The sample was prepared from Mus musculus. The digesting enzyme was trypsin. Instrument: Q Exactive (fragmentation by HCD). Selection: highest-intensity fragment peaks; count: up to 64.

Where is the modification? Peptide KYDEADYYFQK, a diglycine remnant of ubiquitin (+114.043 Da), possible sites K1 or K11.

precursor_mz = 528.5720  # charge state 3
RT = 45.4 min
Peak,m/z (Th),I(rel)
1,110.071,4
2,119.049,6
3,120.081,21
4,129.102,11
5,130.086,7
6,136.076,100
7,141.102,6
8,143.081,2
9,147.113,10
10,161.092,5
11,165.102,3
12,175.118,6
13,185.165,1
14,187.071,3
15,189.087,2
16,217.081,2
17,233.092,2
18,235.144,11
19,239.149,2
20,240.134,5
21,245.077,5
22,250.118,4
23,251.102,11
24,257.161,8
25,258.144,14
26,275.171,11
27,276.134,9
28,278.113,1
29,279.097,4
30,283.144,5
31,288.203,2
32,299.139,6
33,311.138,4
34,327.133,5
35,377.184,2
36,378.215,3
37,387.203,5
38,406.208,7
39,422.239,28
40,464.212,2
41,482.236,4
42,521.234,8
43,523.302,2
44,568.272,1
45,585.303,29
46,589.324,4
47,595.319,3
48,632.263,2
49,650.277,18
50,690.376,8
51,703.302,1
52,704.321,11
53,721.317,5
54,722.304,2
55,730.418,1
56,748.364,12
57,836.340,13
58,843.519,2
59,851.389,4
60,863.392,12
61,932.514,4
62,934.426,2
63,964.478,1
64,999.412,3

Modification site K1, peptide K[+114.0429]YDEADYYFQK. Checked against y3 at 422.239, y4 at 585.303 and b4 at 650.277: K1 fits, no fit for K11.

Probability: 99%
Assigned peaks: y1 = 147.11, y2 = 275.17, y3 = 422.24, y4 = 585.30, y5 = 748.36, y6 = 863.39, y7 = 934.43, b2 = 406.21, b3 = 521.23, b4 = 650.28, b5 = 721.32, b6 = 836.34, b7 = 999.41, y1-H2O = 129.10, y1-NH3 = 130.09, y2-H2O = 257.16, y2-NH3 = 258.14, y4-NH3 = 568.27, b4-H2O = 632.26, b5-H2O = 703.30, a2 = 378.22, internal AD = 187.07, internal DE-CO = 217.08, internal DE = 245.08, internal YD-CO = 251.10, internal FQ = 276.13, internal YD = 279.10, internal YF-CO = 283.14, internal YY-CO = 299.14, internal YF = 311.14, internal YY = 327.13, immonium F = 120.08, immonium Y = 136.08